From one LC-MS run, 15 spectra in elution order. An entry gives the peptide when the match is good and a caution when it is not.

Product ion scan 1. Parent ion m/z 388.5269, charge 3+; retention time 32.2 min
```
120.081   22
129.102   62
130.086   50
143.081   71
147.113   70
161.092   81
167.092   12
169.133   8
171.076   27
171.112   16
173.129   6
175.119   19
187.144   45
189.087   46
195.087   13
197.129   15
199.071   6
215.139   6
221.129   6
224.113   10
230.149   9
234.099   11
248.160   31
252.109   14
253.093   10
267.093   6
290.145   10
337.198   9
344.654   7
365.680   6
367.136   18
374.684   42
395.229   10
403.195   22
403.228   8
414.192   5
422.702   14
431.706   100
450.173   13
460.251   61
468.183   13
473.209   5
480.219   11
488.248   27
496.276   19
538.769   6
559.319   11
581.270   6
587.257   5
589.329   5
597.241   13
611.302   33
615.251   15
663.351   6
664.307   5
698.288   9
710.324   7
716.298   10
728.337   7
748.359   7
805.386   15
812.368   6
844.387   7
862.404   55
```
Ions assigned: {"120.081": "immonium F", "129.102": "y1-H2O+", "130.086": "y1-NH3+", "147.113": "y1+", "161.092": "a2+", "167.092": "int GH-CO", "171.076": "b2-H2O+", "171.112": "int LG", "187.144": "int TL-CO", "189.087": "b2+", "195.087": "int GH", "197.129": "int TL-H2O", "215.139": "int TL", "230.149": "y2-H2O+", "248.160": "y2+", "252.109": "int GGH", "253.093": "int HD", "365.680": "y6-H2O++", "367.136": "int GGHD", "374.684": "y6++", "395.229": "y3+", "403.195": "y7++", "422.702": "y8-H2O++", "431.706": "y8++", "488.248": "y9++", "496.276": "y4+", "538.769": "y10++", "611.302": "y5+", "748.359": "y6+", "805.386": "y7+", "844.387": "y8-H2O+", "862.404": "y8+"}
Top candidate: STLGGHDTFTK (0.75); or none of these (0.25)
Measured neutral mass: 1162.559 Da

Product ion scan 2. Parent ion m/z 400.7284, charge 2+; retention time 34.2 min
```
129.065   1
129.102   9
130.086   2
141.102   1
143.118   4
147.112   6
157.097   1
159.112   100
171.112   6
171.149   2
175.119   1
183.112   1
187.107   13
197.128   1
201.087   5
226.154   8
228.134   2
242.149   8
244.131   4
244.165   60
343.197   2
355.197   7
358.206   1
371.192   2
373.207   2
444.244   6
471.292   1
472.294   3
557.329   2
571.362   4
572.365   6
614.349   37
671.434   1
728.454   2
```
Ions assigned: {"129.102": "y1-H2O+", "130.086": "y1-NH3+", "143.118": "int GL-CO", "147.112": "y1+", "157.097": "int VG", "159.112": "a2+", "171.112": "int GL", "187.107": "b2+", "201.087": "int AE", "226.154": "y2-H2O+", "242.149": "int GLA", "244.131": "b3+", "244.165": "y2+", "355.197": "y3-H2O+", "371.192": "int GLAE", "373.207": "y3+", "444.244": "y4+", "557.329": "y5+", "614.349": "y6+"}
Top candidate: SVGLAEPK (0.99)
Molecular formula: C35H61N9O12
Taxon: Marchantia polymorpha
Measured neutral mass: 799.442 Da

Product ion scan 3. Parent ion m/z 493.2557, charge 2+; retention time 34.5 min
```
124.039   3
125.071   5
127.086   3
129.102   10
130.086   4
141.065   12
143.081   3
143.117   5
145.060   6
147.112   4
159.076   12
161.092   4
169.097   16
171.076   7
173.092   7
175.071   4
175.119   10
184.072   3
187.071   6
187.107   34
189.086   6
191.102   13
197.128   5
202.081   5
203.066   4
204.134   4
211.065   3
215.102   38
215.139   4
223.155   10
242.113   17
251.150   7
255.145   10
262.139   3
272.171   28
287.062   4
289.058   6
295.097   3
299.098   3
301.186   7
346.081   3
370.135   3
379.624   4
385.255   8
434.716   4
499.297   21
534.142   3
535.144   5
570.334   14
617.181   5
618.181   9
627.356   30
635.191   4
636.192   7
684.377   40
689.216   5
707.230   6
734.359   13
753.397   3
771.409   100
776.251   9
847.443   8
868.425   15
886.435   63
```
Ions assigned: {"145.060": "int SG", "175.071": "int DS-CO", "175.119": "y1+", "184.072": "int SGG-H2O", "187.107": "a2+", "202.081": "int SGG", "203.066": "int DS", "215.102": "b2+", "255.145": "y2-NH3+", "272.171": "y2+", "385.255": "y3+", "434.716": "y9-H2O++", "499.297": "y4+", "570.334": "y5+", "627.356": "y6+", "684.377": "y7+", "753.397": "y8-H2O+", "771.409": "y8+", "868.425": "y9-H2O+", "886.435": "y9+"}
Top candidate: VDSGGANLPR (0.99)
Molecular formula: C40H68N14O15
Measured neutral mass: 984.497 Da

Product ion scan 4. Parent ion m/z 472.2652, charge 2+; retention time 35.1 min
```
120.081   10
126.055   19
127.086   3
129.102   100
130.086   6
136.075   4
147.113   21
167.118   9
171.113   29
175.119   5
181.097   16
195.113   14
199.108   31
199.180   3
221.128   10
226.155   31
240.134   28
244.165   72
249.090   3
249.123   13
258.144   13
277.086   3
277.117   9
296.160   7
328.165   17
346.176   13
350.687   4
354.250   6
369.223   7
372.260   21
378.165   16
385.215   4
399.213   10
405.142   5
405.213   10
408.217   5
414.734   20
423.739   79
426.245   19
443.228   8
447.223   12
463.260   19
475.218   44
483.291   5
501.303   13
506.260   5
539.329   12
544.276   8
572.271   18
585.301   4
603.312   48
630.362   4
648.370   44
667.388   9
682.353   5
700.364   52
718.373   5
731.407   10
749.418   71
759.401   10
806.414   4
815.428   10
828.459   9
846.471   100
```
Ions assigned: {"120.081": "immonium F", "129.102": "y1-H2O+", "130.086": "y1-NH3+", "147.113": "y1+", "167.118": "a2+", "171.113": "int PT-CO", "181.097": "int PT-H2O", "195.113": "b2+", "199.108": "int PT", "221.128": "int TF-CO", "226.155": "y2-H2O+", "240.134": "int EK-H2O", "244.165": "y2+", "249.123": "int TF", "258.144": "int EK", "277.117": "int FE", "296.160": "b3+", "328.165": "int PTF-H2O", "346.176": "int PTF", "350.687": "b6++", "354.250": "y3-H2O+", "372.260": "y3+", "378.165": "int TFE", "399.213": "b7++", "405.213": "int FEK", "414.734": "y7-H2O++", "423.739": "y7++", "443.228": "b4+", "463.260": "precursor-H2O++", "475.218": "int PTFE", "483.291": "y4-H2O+", "501.303": "y4+", "506.260": "int TFEK", "544.276": "a5+", "572.271": "b5+", "603.312": "int PTFEK", "630.362": "y5-H2O+", "648.370": "y5+", "682.353": "b6-H2O+", "700.364": "b6+", "731.407": "y6-H2O+", "749.418": "y6+", "828.459": "y7-H2O+", "846.471": "y7+"}
Top candidate: PPTFEKPK (0.99)
Molecular formula: C45H70N10O12
Measured neutral mass: 942.516 Da

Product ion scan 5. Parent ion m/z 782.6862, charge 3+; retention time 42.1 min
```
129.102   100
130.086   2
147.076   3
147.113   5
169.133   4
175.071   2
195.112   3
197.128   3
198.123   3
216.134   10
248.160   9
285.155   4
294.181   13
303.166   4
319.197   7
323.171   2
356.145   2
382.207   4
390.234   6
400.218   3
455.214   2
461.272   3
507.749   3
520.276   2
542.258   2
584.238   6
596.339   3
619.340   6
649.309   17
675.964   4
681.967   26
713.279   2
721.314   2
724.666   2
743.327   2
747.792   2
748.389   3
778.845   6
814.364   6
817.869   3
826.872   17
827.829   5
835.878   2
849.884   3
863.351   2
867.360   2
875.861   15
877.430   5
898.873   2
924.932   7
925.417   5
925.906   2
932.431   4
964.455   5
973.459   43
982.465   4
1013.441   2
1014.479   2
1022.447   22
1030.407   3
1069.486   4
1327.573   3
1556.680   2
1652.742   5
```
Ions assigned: {"129.102": "y1-H2O+", "130.086": "y1-NH3+", "147.076": "a2+", "147.113": "y1+", "169.133": "int PV-CO", "175.071": "b2+", "195.112": "int PP", "197.128": "int PV", "198.123": "int SK-H2O", "216.134": "int SK", "248.160": "y2+", "285.155": "b3-H2O+", "294.181": "int PPV", "303.166": "b3+", "319.197": "y3+", "356.145": "int PEE", "382.207": "b4-H2O+", "390.234": "y4+", "400.218": "b4+", "455.214": "int VPEE", "461.272": "y5+", "520.276": "int PPVPE", "584.238": "y11++", "596.339": "b6+", "619.340": "y7+", "649.309": "y13-H3PO4++", "681.967": "y19+++", "721.314": "int PEEVEH", "724.666": "y20+++", "826.872": "y16-H3PO4++", "875.861": "y16++", "898.873": "b16-H2O++", "924.932": "y18-H3PO4++", "932.431": "y10-H3PO4+", "973.459": "y19-H3PO4++", "1013.441": "y19-H2O++", "1022.447": "y19++", "1030.407": "y10+", "1069.486": "y11-H3PO4+", "1652.742": "y16-H3PO4+"}
Top candidate: SSKPPVPEEVEHS[Phospho]EDSAAAATK (0.90)
Molecular formula: C95H153N26O41P
Measured neutral mass: 2345.037 Da

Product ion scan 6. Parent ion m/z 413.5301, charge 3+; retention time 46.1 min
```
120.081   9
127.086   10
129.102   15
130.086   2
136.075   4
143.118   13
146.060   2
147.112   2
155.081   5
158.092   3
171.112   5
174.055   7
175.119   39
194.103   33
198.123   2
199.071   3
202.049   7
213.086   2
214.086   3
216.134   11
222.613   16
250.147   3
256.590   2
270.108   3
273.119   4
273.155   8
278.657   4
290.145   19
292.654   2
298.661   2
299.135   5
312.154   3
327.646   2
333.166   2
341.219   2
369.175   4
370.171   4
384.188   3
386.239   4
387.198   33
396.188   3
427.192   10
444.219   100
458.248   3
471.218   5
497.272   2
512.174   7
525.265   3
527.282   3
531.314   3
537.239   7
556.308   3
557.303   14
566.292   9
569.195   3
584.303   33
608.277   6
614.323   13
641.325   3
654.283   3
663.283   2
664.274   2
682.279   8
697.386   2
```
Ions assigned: {"127.086": "int GP-CO", "143.118": "int LG-CO", "155.081": "int GP", "158.092": "y1-NH3+", "171.112": "int LG", "175.119": "y1+", "194.103": "y3++", "198.123": "b2-H2O+", "213.086": "int PD", "216.134": "b2+", "222.613": "y4++", "256.590": "b4++", "270.108": "int GPD", "273.119": "y2-NH3+", "290.145": "y2+", "292.654": "b6-H3PO4++", "298.661": "y6-H2O++", "341.219": "int LGLG", "370.171": "y3-NH3+", "387.198": "y3+", "427.192": "y4-NH3+", "444.219": "y4+", "512.174": "b4+", "527.282": "b5-H3PO4+", "557.303": "y5+", "584.303": "b6-H3PO4+", "614.323": "y6+", "654.283": "a6+", "664.274": "b6-H2O+", "682.279": "b6+", "697.386": "b7-H3PO4+"}
Top candidate: SKT[Phospho]DLGLGPDR (0.70); or S[Phospho]KTDLGLGPDR (0.30)
These differ only in where the modification sits.
Taxon: Marchantia polymorpha
Measured neutral mass: 1237.568 Da

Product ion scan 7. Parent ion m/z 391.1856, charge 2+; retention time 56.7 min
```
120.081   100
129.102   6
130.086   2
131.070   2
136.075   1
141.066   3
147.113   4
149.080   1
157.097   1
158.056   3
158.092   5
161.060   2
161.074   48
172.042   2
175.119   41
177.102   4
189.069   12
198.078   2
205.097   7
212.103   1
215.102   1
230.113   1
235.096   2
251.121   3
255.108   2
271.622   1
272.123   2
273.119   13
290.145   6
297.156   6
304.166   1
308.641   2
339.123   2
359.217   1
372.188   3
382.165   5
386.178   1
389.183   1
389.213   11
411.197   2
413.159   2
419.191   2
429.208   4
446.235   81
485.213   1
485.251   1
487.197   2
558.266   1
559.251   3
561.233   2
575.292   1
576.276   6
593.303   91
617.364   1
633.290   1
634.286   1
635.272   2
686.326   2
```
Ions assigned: {"120.081": "immonium F", "129.102": "int GV-CO", "157.097": "int GV", "158.092": "y1-NH3+", "161.074": "a2+", "175.119": "y1+", "177.102": "int FG-CO", "189.069": "b2+", "205.097": "int FG", "215.102": "int VD", "272.123": "int GVD", "273.119": "y2-NH3+", "290.145": "y2+", "297.156": "y5++", "304.166": "int FGV", "372.188": "y3-NH3+", "389.213": "y3+", "419.191": "int FGVD", "429.208": "y4-NH3+", "446.235": "y4+", "575.292": "y5-H2O+", "576.276": "y5-NH3+", "593.303": "y5+"}
Top candidate: GMFGVDR (0.99)
Molecular formula: C33H52N10O10S
Measured neutral mass: 780.357 Da

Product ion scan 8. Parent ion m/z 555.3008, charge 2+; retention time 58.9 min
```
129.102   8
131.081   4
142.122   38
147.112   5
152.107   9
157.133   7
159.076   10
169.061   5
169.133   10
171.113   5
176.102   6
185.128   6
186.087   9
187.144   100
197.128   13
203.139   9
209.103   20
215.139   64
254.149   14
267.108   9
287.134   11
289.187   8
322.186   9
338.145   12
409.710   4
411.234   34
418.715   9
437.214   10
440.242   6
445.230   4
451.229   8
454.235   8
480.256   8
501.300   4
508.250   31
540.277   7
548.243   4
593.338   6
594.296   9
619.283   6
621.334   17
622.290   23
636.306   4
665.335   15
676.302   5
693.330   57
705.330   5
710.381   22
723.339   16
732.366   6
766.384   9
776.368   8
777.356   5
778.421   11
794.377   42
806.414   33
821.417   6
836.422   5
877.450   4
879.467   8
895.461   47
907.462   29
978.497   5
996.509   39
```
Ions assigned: {"131.081": "int TG-CO", "159.076": "int TG", "171.113": "int GL", "185.128": "y2-H2O+", "186.087": "int GQ", "187.144": "a2+", "197.128": "b2-H2O+", "203.139": "y2+", "209.103": "int HA", "215.139": "b2+", "254.149": "b3-H2O+", "267.108": "int EH", "287.134": "int TGQ", "322.186": "int HAI", "338.145": "int EHA", "409.710": "b8-H2O++", "411.234": "y4+", "418.715": "b8++", "437.214": "int GLEH", "445.230": "b9-H2O++", "451.229": "int LEHA", "454.235": "b9++", "540.277": "y5+", "710.381": "y7+", "821.417": "y8-NH3+", "836.422": "b8+", "877.450": "y9-H2O+", "879.467": "a9+", "895.461": "y9+", "907.462": "b9+", "978.497": "y10-H2O+", "996.509": "y10+"}
Top candidate: ITGQGLEHAIA (0.99)
Molecular formula: C48H80N14O16
Measured neutral mass: 1108.587 Da

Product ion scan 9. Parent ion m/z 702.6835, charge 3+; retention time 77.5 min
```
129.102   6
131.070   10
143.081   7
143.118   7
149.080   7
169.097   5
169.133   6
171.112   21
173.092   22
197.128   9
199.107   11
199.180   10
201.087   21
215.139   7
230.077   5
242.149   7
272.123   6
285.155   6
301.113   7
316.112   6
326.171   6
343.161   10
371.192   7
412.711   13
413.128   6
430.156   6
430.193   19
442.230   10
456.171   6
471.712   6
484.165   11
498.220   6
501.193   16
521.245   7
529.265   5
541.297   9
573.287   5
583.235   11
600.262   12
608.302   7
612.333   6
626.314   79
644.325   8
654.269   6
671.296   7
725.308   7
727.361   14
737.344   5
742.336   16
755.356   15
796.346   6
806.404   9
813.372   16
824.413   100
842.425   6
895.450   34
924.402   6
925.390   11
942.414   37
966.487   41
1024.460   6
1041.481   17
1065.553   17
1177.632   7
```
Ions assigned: {"129.102": "y1-H2O+", "143.081": "int AA", "143.118": "int AV-CO", "169.097": "int AP", "169.133": "int PV-CO", "171.112": "int AV", "173.092": "a2+", "197.128": "int PV", "199.107": "int PT", "201.087": "b2+", "230.077": "int DN", "242.149": "int AVA", "272.123": "int AAE", "285.155": "int NAV", "301.113": "int DNA", "316.112": "b3+", "326.171": "int PVE", "343.161": "int AAAE", "371.192": "int AAEV", "412.711": "y8++", "413.128": "b4-NH3+", "430.156": "b4+", "430.193": "y4+", "484.165": "b5-NH3+", "501.193": "b5+", "529.265": "y5+", "583.235": "b6-NH3+", "600.262": "b6+", "608.302": "y6-H2O+", "626.314": "y6+", "654.269": "b7-NH3+", "671.296": "b7+", "725.308": "b8-NH3+", "727.361": "y7+", "742.336": "b8+", "796.346": "b9-NH3+", "806.404": "y8-H2O+", "813.372": "b9+", "824.413": "y8+", "895.450": "y9+", "924.402": "b10-H2O+", "925.390": "b10-NH3+", "942.414": "b10+", "966.487": "y10+", "1024.460": "b11-NH3+", "1041.481": "b11+", "1065.553": "y11+"}
Top candidate: AEDNAVAAAEVVAAPTPVEN[Ammonia-loss]GK (0.70); or none of these (0.30)
Measured neutral mass: 2105.029 Da

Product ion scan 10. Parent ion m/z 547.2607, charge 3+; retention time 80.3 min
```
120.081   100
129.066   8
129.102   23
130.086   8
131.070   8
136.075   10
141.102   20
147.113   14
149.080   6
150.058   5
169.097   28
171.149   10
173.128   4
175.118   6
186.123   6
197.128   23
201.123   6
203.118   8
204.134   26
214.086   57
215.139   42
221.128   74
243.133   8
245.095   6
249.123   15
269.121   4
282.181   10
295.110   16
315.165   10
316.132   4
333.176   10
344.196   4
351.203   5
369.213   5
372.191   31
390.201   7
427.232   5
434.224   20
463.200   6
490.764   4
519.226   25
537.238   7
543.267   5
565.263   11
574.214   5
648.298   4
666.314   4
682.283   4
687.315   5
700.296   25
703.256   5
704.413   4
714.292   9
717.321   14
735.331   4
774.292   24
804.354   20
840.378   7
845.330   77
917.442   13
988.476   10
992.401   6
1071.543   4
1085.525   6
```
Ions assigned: no ion series assigned
Top candidate: unknown
Measured neutral mass: 1638.760 Da

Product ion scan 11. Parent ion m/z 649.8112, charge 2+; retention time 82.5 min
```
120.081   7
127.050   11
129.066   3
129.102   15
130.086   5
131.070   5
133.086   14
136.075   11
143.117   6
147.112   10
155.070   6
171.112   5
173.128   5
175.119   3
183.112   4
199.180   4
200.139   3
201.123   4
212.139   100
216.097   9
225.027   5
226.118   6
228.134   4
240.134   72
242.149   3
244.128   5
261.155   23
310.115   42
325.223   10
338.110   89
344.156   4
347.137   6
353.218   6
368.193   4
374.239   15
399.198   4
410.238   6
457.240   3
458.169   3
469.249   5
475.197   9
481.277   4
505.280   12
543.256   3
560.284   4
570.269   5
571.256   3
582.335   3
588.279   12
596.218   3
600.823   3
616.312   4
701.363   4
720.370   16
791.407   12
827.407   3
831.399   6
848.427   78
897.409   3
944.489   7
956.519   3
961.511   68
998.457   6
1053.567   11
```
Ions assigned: {"127.050": "b2-H3PO4+", "129.066": "int GA", "129.102": "y1-H2O+", "130.086": "y1-NH3+", "143.117": "int GI-CO", "147.112": "y1+", "171.112": "int GI", "200.139": "int LN-CO", "216.097": "int SQ", "225.027": "b2+", "228.134": "int LN", "240.134": "b3-H3PO4+", "242.149": "int IGA", "244.128": "y2-NH3+", "261.155": "y2+", "310.115": "a3+", "338.110": "b3+", "344.156": "int GASQ", "347.137": "int SQM", "353.218": "b4-H3PO4+", "374.239": "y3+", "410.238": "b5-H3PO4+", "481.277": "b6-H3PO4+", "505.280": "y4+", "600.823": "precursor-H3PO4++", "616.312": "y5-NH3+", "720.370": "y6+", "791.407": "y7+", "827.407": "b9-H3PO4+", "831.399": "y8-NH3+", "848.427": "y8+", "944.489": "y9-NH3+", "961.511": "y9+"}
Top candidate: S[Phospho]GIIGASQMLNK (0.99)
Molecular formula: C51H92N15O20PS
Taxon: Marchantia polymorpha
Measured neutral mass: 1297.608 Da

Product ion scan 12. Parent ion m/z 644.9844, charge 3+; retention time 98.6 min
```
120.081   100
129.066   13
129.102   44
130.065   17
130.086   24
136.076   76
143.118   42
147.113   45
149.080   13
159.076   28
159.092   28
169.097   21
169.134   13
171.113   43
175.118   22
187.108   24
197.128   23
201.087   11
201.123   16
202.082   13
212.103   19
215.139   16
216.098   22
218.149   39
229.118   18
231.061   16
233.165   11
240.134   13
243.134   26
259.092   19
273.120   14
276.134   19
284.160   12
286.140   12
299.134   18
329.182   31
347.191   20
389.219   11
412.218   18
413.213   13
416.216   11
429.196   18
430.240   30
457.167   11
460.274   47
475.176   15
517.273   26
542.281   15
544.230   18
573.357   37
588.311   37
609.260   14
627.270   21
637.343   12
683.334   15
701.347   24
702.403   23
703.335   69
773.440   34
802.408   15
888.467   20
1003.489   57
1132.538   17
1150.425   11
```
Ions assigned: {"129.102": "y1-H2O+", "130.086": "y1-NH3+", "147.113": "y1+", "169.097": "b2-H2O+", "187.108": "b2+", "201.123": "y2-NH3+", "216.098": "int SAG", "218.149": "y2+", "240.134": "b3-H2O+", "286.140": "int LGD", "329.182": "y3-H2O+", "347.191": "y3+", "416.216": "b5+", "429.196": "int DAEI", "460.274": "y4+", "573.357": "y5+", "683.334": "b8-H2O+", "701.347": "b8+", "702.403": "y6+", "773.440": "y7+", "888.467": "y8+", "1003.489": "y9+", "1132.538": "y10+"}
Top candidate: VSAGTLGDVEDDAEILEAK isolated at M+1 (0.99)
Molecular formula: C81H134N20O34
Measured neutral mass: 1931.931 Da (M+1 peak)

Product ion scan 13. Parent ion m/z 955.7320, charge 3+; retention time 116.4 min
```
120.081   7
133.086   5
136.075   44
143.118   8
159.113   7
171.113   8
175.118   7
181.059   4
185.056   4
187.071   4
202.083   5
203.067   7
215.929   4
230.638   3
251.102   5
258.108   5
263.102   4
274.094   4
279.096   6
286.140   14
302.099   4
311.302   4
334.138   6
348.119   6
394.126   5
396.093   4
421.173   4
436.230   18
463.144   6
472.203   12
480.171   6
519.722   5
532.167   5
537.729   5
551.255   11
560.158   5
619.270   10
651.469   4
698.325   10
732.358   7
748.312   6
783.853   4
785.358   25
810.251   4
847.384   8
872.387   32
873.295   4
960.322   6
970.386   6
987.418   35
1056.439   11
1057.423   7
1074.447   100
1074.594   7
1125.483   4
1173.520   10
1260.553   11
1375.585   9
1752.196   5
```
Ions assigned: {"120.081": "immonium F", "136.075": "immonium Y", "143.118": "a2+", "171.113": "b2+", "175.118": "y1+", "185.056": "int DS-H2O", "187.071": "int AD", "202.083": "int SN", "203.067": "int DS", "251.102": "int DY-CO", "258.108": "int ADA", "263.102": "int DF", "279.096": "int DY", "286.140": "b3+", "302.099": "int DAD", "334.138": "int ADF", "394.126": "int DYD", "436.230": "y3+", "472.203": "b5+", "480.171": "int YDSN", "537.729": "y9++", "551.255": "y4+", "619.270": "b6+", "698.325": "y5+", "732.358": "b7+", "785.358": "y6+", "847.384": "b8+", "872.387": "y7+", "970.386": "y8-NH3+", "987.418": "y8+", "1056.439": "y9-H2O+", "1057.423": "y9-NH3+", "1074.447": "y9+", "1125.483": "b10+", "1173.520": "y10+", "1260.553": "y11+", "1375.585": "y12+"}
Top candidate: VADADFLDYDSNYDSVSN[Deamidated]SSFDFNR isolated at M+1 (0.90)
Molecular formula: C124H170N30O49
Taxon: Marchantia polymorpha
Measured neutral mass: 2864.174 Da (M+1 peak)

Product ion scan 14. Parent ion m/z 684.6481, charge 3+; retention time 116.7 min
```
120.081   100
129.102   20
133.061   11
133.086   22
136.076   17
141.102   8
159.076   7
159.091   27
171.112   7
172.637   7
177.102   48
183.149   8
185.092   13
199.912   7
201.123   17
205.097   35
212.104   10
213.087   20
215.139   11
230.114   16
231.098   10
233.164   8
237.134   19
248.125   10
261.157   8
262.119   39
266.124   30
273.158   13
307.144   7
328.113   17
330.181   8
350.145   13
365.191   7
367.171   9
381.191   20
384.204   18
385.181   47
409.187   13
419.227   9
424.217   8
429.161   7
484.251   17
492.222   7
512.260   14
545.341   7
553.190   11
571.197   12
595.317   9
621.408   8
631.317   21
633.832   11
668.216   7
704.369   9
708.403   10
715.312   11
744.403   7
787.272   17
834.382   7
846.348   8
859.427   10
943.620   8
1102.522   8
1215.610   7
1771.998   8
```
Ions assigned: {"120.081": "immonium F", "177.102": "a2+", "185.092": "int PD-CO", "205.097": "b2+", "213.087": "int PD", "215.139": "int IT", "230.114": "y2-H2O+", "231.098": "y2-NH3+", "233.164": "int FI-CO", "237.134": "int VH", "248.125": "y2+", "261.157": "int FI", "262.119": "b3+", "266.124": "int HQ", "328.113": "int PDD", "365.191": "int VHQ", "367.171": "y3-H2O+", "381.191": "a4+", "384.204": "int FVH", "385.181": "y3+", "409.187": "b4+", "419.227": "int GFIT", "429.161": "int TPDD", "484.251": "y4+", "512.260": "int FVHQ", "571.197": "int PDDGGE", "631.317": "y5+", "715.312": "y13++", "744.403": "y6+", "859.427": "y7+", "1102.522": "y10+"}
Top candidate: GFGFITPDDGGEDLFVHQT (0.99)
Molecular formula: C93H130N22O31
Measured neutral mass: 2050.922 Da

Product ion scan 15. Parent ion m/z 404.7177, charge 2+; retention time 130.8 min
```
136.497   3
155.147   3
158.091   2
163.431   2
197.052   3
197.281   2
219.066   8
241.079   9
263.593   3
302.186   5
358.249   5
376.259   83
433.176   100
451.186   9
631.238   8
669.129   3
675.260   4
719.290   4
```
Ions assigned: no ion series assigned
Top candidate: no reliable match
Measured neutral mass: 807.421 Da

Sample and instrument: Source species: Marchantia polymorpha. The proteins were cleaved with trypsin. Run on Orbitrap Exploris 480, fragmented with HCD.